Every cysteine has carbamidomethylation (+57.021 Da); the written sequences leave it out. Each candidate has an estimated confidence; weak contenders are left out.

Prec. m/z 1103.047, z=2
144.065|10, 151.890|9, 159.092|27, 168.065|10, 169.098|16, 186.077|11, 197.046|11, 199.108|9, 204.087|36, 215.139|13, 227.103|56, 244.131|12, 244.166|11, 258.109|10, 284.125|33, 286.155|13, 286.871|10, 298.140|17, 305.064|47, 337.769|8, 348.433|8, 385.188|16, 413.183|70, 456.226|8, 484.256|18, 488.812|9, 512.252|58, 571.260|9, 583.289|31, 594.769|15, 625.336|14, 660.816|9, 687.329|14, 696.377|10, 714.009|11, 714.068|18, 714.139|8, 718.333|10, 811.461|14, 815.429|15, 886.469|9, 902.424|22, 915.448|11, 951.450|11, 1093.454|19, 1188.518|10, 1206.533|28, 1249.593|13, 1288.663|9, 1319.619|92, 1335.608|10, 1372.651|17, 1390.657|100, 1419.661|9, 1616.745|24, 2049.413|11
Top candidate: FTGQHFCGGTLIAPEWVLTA
Probability correct: 0.90
Modifications: only the fixed ones
Theoretical neutral mass: 2204.0725 Da
Matched intensity: 49%
From protein: Plasminogen (Plg, P20918)
Position in protein: 603-622
Neutral mass: 2204.079 Da
Cleavage: one end was not made by the enzyme
Order taken from the database: F1-H5, C7-T10, P14-E15, W16-V17, L18-A20
Fragment assignments: imm. W 159.092, internal APE 298.140, internal PEW 413.183, internal PEWV 512.252, b5 571.260, b11-H2O++ 594.769, internal PEWVL 625.336, b13-NH3++ 687.329, b6 718.333, y7 815.429, y8 886.469, b17++ 951.450, b10 1093.454, b11-H2O 1188.518, b11 1206.533, b12 1319.619, b13-H2O 1372.651, b13 1390.657, b15 1616.745

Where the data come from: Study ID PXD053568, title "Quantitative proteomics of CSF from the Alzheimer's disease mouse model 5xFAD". Species sampled: Mus musculus. Recorded for this sample: material: cerebrospinal fluid. Digestion protease: trypsin. MS/MS on Q Exactive HF, fragmentation by HCD.